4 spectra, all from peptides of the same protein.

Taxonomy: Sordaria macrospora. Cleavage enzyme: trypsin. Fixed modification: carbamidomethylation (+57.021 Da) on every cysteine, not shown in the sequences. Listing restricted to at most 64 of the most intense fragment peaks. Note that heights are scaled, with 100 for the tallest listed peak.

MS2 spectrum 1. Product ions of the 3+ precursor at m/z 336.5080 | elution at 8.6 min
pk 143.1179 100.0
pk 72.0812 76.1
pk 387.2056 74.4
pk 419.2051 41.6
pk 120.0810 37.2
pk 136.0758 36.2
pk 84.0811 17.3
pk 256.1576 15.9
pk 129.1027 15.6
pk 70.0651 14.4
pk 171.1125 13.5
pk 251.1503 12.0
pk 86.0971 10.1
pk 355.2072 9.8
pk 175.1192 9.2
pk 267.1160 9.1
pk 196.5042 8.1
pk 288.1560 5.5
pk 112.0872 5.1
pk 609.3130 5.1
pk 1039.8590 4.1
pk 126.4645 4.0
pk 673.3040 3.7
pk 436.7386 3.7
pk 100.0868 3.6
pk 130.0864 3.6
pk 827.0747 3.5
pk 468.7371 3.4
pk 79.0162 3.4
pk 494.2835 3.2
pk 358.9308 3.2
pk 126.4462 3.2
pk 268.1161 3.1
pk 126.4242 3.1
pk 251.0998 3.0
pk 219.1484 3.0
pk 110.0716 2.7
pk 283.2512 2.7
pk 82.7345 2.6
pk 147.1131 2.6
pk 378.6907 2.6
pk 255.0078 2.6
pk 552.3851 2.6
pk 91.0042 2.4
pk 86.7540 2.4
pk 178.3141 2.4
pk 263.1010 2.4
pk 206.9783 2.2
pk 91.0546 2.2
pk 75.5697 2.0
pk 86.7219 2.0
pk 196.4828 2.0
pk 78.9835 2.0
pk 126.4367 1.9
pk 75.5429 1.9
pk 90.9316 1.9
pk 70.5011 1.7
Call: AVFDRPM(ox)R 0.98
Annotated peaks:
pk 143.1179 100.0 = a2
pk 72.0812 76.1 = Imm-V
pk 387.2056 74.4 = ?
pk 419.2051 41.6 = y3
pk 120.0810 37.2 = Imm-F
pk 136.0758 36.2 = ?
pk 84.0811 17.3 = ?
pk 256.1576 15.9 = y4-CH4SO^2
pk 129.1027 15.6 = ?
pk 70.0651 14.4 = Imm-P
pk 171.1125 13.5 = b2
pk 251.1503 12.0 = ?
pk 86.0971 10.1 = ?
pk 355.2072 9.8 = y3-CH4SO
pk 175.1192 9.2 = y1
pk 267.1160 9.1 = ?
pk 196.5042 8.1 = ?
pk 288.1560 5.5 = y4^2
pk 112.0872 5.1 = Imm-R-NH3
pk 609.3130 5.1 = ?
pk 1039.8590 4.1 = ?
pk 126.4645 4.0 = ?
pk 673.3040 3.7 = y5-NH3
pk 436.7386 3.7 = y7-CH4SO^2
pk 100.0868 3.6 = ?
pk 130.0864 3.6 = ?
pk 827.0747 3.5 = ?
pk 468.7371 3.4 = y7^2
pk 79.0162 3.4 = ?
pk 494.2835 3.2 = ?
pk 358.9308 3.2 = ?
pk 126.4462 3.2 = ?
pk 268.1161 3.1 = ?
pk 126.4242 3.1 = ?
pk 251.0998 3.0 = ?
pk 219.1484 3.0 = ?
pk 110.0716 2.7 = ?
pk 283.2512 2.7 = ?
pk 82.7345 2.6 = ?
pk 147.1131 2.6 = ?
pk 378.6907 2.6 = ?
pk 255.0078 2.6 = ?
pk 552.3851 2.6 = ?
pk 91.0042 2.4 = ?
pk 86.7540 2.4 = ?
pk 178.3141 2.4 = ?
pk 263.1010 2.4 = int. FD
pk 206.9783 2.2 = ?
pk 91.0546 2.2 = ?
pk 75.5697 2.0 = ?
pk 86.7219 2.0 = ?
pk 196.4828 2.0 = ?
pk 78.9835 2.0 = ?
pk 126.4367 1.9 = ?
pk 75.5429 1.9 = ?
pk 90.9316 1.9 = ?
pk 70.5011 1.7 = ?

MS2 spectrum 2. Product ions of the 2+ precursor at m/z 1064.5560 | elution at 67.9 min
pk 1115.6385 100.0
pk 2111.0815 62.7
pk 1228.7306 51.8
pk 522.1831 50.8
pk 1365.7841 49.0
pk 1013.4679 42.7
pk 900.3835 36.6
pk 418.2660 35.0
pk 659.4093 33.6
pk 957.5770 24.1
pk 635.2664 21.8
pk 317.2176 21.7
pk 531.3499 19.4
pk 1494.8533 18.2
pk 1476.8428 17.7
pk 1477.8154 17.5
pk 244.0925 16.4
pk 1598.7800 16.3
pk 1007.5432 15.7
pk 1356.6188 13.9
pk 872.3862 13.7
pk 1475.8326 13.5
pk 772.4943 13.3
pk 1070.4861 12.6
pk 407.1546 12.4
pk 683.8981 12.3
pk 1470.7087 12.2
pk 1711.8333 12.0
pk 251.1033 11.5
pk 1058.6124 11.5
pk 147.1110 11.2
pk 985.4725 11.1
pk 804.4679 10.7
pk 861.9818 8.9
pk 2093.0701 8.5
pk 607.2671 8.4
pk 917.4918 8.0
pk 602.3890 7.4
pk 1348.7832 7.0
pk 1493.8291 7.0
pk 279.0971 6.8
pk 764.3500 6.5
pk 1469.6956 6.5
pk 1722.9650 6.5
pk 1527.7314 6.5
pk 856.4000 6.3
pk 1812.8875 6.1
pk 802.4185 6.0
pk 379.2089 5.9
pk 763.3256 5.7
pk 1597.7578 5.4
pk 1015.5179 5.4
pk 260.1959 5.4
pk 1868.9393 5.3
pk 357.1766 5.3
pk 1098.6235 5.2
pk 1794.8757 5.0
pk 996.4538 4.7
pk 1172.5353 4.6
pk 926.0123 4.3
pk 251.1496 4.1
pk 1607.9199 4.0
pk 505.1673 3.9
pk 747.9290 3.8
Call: DYQDIQHLGTGQIGALTGLK 0.99
Annotated peaks:
pk 1115.6385 100.0 = y12
pk 2111.0815 62.7 = ?
pk 1228.7306 51.8 = y13
pk 522.1831 50.8 = b4
pk 1365.7841 49.0 = y14
pk 1013.4679 42.7 = b8
pk 900.3835 36.6 = b7
pk 418.2660 35.0 = y4
pk 659.4093 33.6 = y7
pk 957.5770 24.1 = y10
pk 635.2664 21.8 = b5
pk 317.2176 21.7 = y3
pk 531.3499 19.4 = y5
pk 1494.8533 18.2 = ?
pk 1476.8428 17.7 = y15-H2O M+1
pk 1477.8154 17.5 = ?
pk 244.0925 16.4 = int. QD
pk 1598.7800 16.3 = ?
pk 1007.5432 15.7 = ?
pk 1356.6188 13.9 = b12
pk 872.3862 13.7 = a7
pk 1475.8326 13.5 = y15-H2O
pk 772.4943 13.3 = y8
pk 1070.4861 12.6 = b9
pk 407.1546 12.4 = b3
pk 683.8981 12.3 = ?
pk 1470.7087 12.2 = ?
pk 1711.8333 12.0 = ?
pk 251.1033 11.5 = a2
pk 1058.6124 11.5 = y11
pk 147.1110 11.2 = y1
pk 985.4725 11.1 = a8
pk 804.4679 10.7 = ?
pk 861.9818 8.9 = ?
pk 2093.0701 8.5 = ?
pk 607.2671 8.4 = a5
pk 917.4918 8.0 = ?
pk 602.3890 7.4 = y6
pk 1348.7832 7.0 = ?
pk 1493.8291 7.0 = y15
pk 279.0971 6.8 = b2
pk 764.3500 6.5 = ?
pk 1469.6956 6.5 = b13
pk 1722.9650 6.5 = ?
pk 1527.7314 6.5 = ?
pk 856.4000 6.3 = ?
pk 1812.8875 6.1 = ?
pk 802.4185 6.0 = ?
pk 379.2089 5.9 = int. IQH
pk 763.3256 5.7 = b6
pk 1597.7578 5.4 = b15
pk 1015.5179 5.4 = ?
pk 260.1959 5.4 = y2
pk 1868.9393 5.3 = ?
pk 357.1766 5.3 = int. QDI
pk 1098.6235 5.2 = y12-NH3
pk 1794.8757 5.0 = b17-NH3
pk 996.4538 4.7 = b8-NH3
pk 1172.5353 4.6 = ?
pk 926.0123 4.3 = ?
pk 251.1496 4.1 = int. HL
pk 1607.9199 4.0 = ?
pk 505.1673 3.9 = ?
pk 747.9290 3.8 = ?

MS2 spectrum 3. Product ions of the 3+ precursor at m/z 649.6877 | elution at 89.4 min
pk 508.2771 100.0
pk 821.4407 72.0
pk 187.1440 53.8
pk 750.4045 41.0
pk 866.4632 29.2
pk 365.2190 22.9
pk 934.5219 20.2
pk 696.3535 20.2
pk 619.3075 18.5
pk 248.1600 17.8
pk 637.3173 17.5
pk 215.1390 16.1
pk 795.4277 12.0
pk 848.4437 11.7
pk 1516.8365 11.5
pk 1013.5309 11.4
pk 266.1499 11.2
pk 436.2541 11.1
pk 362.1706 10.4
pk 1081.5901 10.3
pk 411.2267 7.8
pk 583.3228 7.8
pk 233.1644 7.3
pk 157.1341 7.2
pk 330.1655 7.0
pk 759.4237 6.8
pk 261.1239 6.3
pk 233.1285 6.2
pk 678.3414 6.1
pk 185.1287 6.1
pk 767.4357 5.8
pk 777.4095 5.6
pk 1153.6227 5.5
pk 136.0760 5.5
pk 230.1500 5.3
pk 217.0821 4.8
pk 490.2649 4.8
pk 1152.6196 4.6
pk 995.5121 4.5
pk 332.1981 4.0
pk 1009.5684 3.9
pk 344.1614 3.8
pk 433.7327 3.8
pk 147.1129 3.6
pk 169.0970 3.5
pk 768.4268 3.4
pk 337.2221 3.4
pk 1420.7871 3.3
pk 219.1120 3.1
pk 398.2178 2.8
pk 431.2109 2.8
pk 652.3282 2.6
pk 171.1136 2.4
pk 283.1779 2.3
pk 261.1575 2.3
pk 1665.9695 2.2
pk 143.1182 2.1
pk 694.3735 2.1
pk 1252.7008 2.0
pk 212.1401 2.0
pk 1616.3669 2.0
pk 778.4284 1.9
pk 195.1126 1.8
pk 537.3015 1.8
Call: TLDTPPAVAFIAIEPYTK 0.99
Annotated peaks:
pk 508.2771 100.0 = y4
pk 821.4407 72.0 = y7
pk 187.1440 53.8 = a2
pk 750.4045 41.0 = y6
pk 866.4632 29.2 = b9
pk 365.2190 22.9 = int. PPAV
pk 934.5219 20.2 = y8
pk 696.3535 20.2 = b7
pk 619.3075 18.5 = y5-H2O
pk 248.1600 17.8 = y2
pk 637.3173 17.5 = y5
pk 215.1390 16.1 = b2
pk 795.4277 12.0 = b8
pk 848.4437 11.7 = b9-H2O
pk 1516.8365 11.5 = y14
pk 1013.5309 11.4 = b10
pk 266.1499 11.2 = int. PPA
pk 436.2541 11.1 = int. PPAVA
pk 362.1706 10.4 = int. PYT
pk 1081.5901 10.3 = y9
pk 411.2267 7.8 = y3
pk 583.3228 7.8 = int. PPAVAF
pk 233.1644 7.3 = int. FI-CO
pk 157.1341 7.2 = int. IA-CO
pk 330.1655 7.0 = b3
pk 759.4237 6.8 = ?
pk 261.1239 6.3 = int. PY
pk 233.1285 6.2 = int. PY-CO
pk 678.3414 6.1 = b7-H2O
pk 185.1287 6.1 = int. IA
pk 767.4357 5.8 = ?
pk 777.4095 5.6 = b8-H2O
pk 1153.6227 5.5 = y10 M+1
pk 136.0760 5.5 = Imm-Y
pk 230.1500 5.3 = y2-H2O
pk 217.0821 4.8 = int. DT
pk 490.2649 4.8 = y4-H2O
pk 1152.6196 4.6 = y10
pk 995.5121 4.5 = b10-H2O
pk 332.1981 4.0 = int. AFI
pk 1009.5684 3.9 = ?
pk 344.1614 3.8 = int. PYT-H2O
pk 433.7327 3.8 = ?
pk 147.1129 3.6 = y1
pk 169.0970 3.5 = int. PA
pk 768.4268 3.4 = ?
pk 337.2221 3.4 = ?
pk 1420.7871 3.3 = ?
pk 219.1120 3.1 = int. AF
pk 398.2178 2.8 = ?
pk 431.2109 2.8 = b4
pk 652.3282 2.6 = ?
pk 171.1136 2.4 = int. AV
pk 283.1779 2.3 = ?
pk 261.1575 2.3 = int. FI
pk 1665.9695 2.2 = ?
pk 143.1182 2.1 = int. AV-CO
pk 694.3735 2.1 = ?
pk 1252.7008 2.0 = ?
pk 212.1401 2.0 = ?
pk 1616.3669 2.0 = ?
pk 778.4284 1.9 = ?
pk 195.1126 1.8 = int. PP
pk 537.3015 1.8 = ?

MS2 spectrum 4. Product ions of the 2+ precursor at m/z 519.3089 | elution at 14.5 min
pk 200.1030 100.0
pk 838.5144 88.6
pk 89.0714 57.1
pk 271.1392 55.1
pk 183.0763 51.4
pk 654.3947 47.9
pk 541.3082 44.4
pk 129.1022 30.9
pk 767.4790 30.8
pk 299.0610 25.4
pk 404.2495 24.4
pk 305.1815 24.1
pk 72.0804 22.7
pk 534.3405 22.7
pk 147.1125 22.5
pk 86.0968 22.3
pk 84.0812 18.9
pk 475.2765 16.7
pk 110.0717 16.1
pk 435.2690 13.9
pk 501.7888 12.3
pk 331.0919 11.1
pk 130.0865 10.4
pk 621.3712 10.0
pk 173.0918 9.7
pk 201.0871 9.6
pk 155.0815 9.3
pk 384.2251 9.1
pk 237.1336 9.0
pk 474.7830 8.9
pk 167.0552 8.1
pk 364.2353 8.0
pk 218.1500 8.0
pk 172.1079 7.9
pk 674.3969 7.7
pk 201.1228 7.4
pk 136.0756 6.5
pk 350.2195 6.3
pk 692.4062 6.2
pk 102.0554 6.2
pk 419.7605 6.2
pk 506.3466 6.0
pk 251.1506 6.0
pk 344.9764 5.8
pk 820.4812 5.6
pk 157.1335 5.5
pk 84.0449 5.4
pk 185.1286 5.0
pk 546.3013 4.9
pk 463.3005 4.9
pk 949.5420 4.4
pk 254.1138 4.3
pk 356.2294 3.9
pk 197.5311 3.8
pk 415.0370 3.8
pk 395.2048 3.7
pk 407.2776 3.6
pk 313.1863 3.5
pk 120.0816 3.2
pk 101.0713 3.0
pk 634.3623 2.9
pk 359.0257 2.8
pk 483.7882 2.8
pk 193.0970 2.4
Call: AQALLHVSAK 0.99
Annotated peaks:
pk 200.1030 100.0 = b2
pk 838.5144 88.6 = y8
pk 89.0714 57.1 = ?
pk 271.1392 55.1 = b3
pk 183.0763 51.4 = b2-NH3
pk 654.3947 47.9 = y6
pk 541.3082 44.4 = y5
pk 129.1022 30.9 = y1-H2O
pk 767.4790 30.8 = y7
pk 299.0610 25.4 = ?
pk 404.2495 24.4 = y4
pk 305.1815 24.1 = y3
pk 72.0804 22.7 = Imm-V
pk 534.3405 22.7 = ?
pk 147.1125 22.5 = y1
pk 86.0968 22.3 = Imm-L/I
pk 84.0812 18.9 = Imm-K-NH3
pk 475.2765 16.7 = y9-NH3^2
pk 110.0717 16.1 = Imm-H
pk 435.2690 13.9 = int. ALLH
pk 501.7888 12.3 = ?
pk 331.0919 11.1 = ?
pk 130.0865 10.4 = y1-NH3
pk 621.3712 10.0 = ?
pk 173.0918 9.7 = ?
pk 201.0871 9.6 = ?
pk 155.0815 9.3 = ?
pk 384.2251 9.1 = b4
pk 237.1336 9.0 = int. HV
pk 474.7830 8.9 = y9-H2O^2
pk 167.0552 8.1 = ?
pk 364.2353 8.0 = int. LLH
pk 218.1500 8.0 = y2
pk 172.1079 7.9 = a2
pk 674.3969 7.7 = ?
pk 201.1228 7.4 = y2-NH3
pk 136.0756 6.5 = ?
pk 350.2195 6.3 = int. LHV
pk 692.4062 6.2 = ?
pk 102.0554 6.2 = ?
pk 419.7605 6.2 = y8^2
pk 506.3466 6.0 = ?
pk 251.1506 6.0 = int. LH
pk 344.9764 5.8 = ?
pk 820.4812 5.6 = ?
pk 157.1335 5.5 = int. AL-CO
pk 84.0449 5.4 = Imm-Q-NH3
pk 185.1286 5.0 = int. AL
pk 546.3013 4.9 = ?
pk 463.3005 4.9 = int. LLHV
pk 949.5420 4.4 = y9-NH3
pk 254.1138 4.3 = b3-NH3
pk 356.2294 3.9 = a4
pk 197.5311 3.8 = ?
pk 415.0370 3.8 = ?
pk 395.2048 3.7 = int. HVSA
pk 407.2776 3.6 = ?
pk 313.1863 3.5 = int. QAL
pk 120.0816 3.2 = ?
pk 101.0713 3.0 = Imm-Q
pk 634.3623 2.9 = b6
pk 359.0257 2.8 = ?
pk 483.7882 2.8 = y9^2
pk 193.0970 2.4 = ?

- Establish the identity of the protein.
  Tr-type G domain-containing protein (SMACR_07367, A0A8S8ZKA0).

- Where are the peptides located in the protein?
  AQALLHVSAK (430-439), DYQDIQHLGTGQIGALTGLK (440-459), TLDTPPAVAFIAIEPYTK (489-506), AVFDRPMR (587-594).

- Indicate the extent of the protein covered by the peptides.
  Coverage: 56 of 853 residues, 7%.